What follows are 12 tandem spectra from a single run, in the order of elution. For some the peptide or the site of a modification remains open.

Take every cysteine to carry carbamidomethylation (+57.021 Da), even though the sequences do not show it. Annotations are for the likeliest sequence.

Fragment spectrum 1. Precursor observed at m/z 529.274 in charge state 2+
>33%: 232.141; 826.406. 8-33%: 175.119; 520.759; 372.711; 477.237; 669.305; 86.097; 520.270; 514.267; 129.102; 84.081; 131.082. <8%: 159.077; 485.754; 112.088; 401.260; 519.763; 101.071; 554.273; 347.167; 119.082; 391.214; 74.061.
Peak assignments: none
Assignment: unknown

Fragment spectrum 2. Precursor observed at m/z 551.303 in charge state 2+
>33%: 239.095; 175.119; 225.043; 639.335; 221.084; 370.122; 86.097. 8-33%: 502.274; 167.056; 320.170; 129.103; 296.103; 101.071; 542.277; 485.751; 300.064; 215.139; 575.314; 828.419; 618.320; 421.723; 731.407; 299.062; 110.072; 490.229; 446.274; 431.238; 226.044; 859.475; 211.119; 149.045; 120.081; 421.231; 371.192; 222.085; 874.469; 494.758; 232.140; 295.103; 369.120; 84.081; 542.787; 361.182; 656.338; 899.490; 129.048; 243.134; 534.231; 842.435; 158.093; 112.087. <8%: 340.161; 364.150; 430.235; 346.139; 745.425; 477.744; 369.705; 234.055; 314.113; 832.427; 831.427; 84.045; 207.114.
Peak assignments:
175.12 → y1
86.10 → immonium L/I
101.07 → immonium Q
485.75 → y8-18^2
215.14 → a2
618.32 → y5
421.72 → y7-17^2
731.41 → y6
490.23 → y4
421.23 → y7-18^2
371.19 → b3
494.76 → y8^2
232.14 → y2
84.08 → immonium K-17
542.79 → parent-17^2
361.18 → y3
243.13 → b2
842.44 → y7-17
158.09 → y1-17
112.09 → immonium R-17
430.24 → y7^2
84.05 → immonium E-18
Assignment: LEQLKEEGR
Confidence: good, 90%
Other contenders: n/a

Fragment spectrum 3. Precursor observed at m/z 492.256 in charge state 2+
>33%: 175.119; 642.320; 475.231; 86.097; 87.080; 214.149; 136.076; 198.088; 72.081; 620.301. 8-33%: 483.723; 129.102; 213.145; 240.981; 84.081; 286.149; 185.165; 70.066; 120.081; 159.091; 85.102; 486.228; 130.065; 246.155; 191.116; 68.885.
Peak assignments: none
Assignment: not identified

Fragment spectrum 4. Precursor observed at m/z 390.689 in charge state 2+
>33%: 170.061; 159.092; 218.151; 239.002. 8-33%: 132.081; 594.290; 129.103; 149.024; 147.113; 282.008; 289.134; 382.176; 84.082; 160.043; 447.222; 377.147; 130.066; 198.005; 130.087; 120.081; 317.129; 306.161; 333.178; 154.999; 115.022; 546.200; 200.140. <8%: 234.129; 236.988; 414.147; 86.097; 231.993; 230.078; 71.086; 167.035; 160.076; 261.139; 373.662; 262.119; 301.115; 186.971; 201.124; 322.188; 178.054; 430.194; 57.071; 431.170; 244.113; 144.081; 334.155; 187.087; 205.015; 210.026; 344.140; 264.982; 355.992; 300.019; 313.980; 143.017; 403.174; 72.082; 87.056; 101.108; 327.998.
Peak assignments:
159.09 → immonium W
594.29 → y6
129.10 → y1-18
147.11 → y1
289.13 → y6-17^2
382.18 → parent-17^2
84.08 → immonium K-17
130.09 → y1-17
120.08 → immonium F
244.11 → b2
101.11 → immonium K
Assignment: WGADFGK
Confidence: speculative, 30%
Other contenders: n/a

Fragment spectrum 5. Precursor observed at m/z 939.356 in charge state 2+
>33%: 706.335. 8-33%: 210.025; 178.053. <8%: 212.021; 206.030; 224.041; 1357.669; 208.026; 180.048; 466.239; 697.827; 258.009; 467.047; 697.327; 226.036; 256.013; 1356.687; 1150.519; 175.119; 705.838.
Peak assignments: none
Assignment: no reliable match

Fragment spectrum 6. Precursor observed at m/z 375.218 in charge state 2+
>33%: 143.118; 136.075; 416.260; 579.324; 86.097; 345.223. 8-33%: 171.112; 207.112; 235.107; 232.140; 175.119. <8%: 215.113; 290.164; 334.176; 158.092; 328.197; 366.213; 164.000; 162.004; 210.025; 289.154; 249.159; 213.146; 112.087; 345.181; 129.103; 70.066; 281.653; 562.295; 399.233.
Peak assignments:
143.12 → a2
136.08 → immonium Y
416.26 → y4
579.32 → y5
86.10 → immonium L/I
345.22 → y3
171.11 → b2
207.11 → internal YA-28
235.11 → internal YA
232.14 → y2
175.12 → y1
215.11 → y2-17
290.16 → y5^2
334.18 → b3
158.09 → y1-17
328.20 → y3-17
366.21 → parent-18^2
112.09 → immonium R-17
281.65 → y5-17^2
562.30 → y5-17
399.23 → y4-17
Assignment: GLYALGR
Confidence: tentative, 45%
Other contenders: GIYALGR, tentative, 45%

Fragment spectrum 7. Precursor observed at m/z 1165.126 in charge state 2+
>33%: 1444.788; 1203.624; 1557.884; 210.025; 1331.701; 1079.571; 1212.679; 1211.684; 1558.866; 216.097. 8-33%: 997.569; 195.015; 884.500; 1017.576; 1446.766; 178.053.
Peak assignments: none
Assignment: no reliable match

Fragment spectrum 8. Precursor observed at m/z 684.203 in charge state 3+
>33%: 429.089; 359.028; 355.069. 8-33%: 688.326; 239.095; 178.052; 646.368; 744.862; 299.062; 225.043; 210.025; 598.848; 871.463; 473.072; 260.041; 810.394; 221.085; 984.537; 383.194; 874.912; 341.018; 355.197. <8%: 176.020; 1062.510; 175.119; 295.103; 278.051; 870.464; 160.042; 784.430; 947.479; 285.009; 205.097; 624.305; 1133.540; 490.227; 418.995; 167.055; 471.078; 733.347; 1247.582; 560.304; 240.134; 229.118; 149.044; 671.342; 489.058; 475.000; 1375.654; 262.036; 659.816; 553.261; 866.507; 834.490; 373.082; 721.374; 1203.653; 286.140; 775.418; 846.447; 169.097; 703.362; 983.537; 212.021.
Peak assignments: none
Assignment: no peptide assigned
Some peaks fit a peptide that may have been co-isolated: FGVEMIGANADTIDKAEDR (3+), giving y1 175.12, b2 205.10, y4 490.23, y6 733.35, y8 947.48, y9 1062.51, y10 1133.54, y11 1247.58

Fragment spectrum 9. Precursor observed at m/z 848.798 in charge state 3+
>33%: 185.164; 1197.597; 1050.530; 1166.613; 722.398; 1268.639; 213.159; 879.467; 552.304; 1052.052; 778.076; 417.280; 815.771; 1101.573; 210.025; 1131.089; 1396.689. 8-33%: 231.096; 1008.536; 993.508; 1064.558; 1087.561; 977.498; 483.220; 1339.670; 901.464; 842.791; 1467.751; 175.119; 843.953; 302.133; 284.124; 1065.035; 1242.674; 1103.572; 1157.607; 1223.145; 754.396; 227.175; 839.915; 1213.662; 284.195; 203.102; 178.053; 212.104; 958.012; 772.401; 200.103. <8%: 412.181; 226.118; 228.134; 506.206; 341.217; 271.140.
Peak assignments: none
Assignment: no confident match
Some peaks fit a peptide that may have been co-isolated: TEAGAAFGNPMVYLEK (2+), giving b2 231.10, b3 302.13, y4 552.30, y7 879.47, y8 993.51, y9 1050.53, y10 1197.60, y11 1268.64, y12 1339.67, y13 1396.69

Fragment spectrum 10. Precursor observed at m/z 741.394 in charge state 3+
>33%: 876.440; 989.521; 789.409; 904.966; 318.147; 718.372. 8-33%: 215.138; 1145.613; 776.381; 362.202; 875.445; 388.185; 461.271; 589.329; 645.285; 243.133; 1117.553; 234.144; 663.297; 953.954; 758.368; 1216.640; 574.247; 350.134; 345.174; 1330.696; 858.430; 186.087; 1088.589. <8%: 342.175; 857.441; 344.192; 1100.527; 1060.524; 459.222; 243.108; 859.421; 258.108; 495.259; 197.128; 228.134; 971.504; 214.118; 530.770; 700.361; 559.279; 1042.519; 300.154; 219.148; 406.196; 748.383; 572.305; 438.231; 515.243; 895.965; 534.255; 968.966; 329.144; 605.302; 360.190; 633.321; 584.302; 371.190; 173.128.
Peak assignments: none
Assignment: none found

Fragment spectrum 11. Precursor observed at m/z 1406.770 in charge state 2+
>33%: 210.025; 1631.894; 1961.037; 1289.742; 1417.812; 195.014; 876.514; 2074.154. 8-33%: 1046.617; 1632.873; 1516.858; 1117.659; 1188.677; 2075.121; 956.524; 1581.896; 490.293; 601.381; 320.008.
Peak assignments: none
Assignment: unassigned

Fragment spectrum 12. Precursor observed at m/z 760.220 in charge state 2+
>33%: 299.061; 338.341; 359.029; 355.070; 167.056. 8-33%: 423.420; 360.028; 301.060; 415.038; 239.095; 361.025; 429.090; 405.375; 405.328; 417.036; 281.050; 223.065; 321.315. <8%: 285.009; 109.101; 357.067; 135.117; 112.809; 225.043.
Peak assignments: none
Assignment: none found

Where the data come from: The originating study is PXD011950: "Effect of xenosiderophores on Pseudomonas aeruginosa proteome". organism=Pseudomonas aeruginosa PAO1. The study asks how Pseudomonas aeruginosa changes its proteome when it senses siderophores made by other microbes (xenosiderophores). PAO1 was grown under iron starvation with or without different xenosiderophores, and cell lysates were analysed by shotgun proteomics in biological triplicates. Recorded for this sample: strain: PAO1; material: cell lysate; medium: iron-starvation medium. The proteins had been digested by trypsin. The experiment used Q Exactive as its mass spectrometer.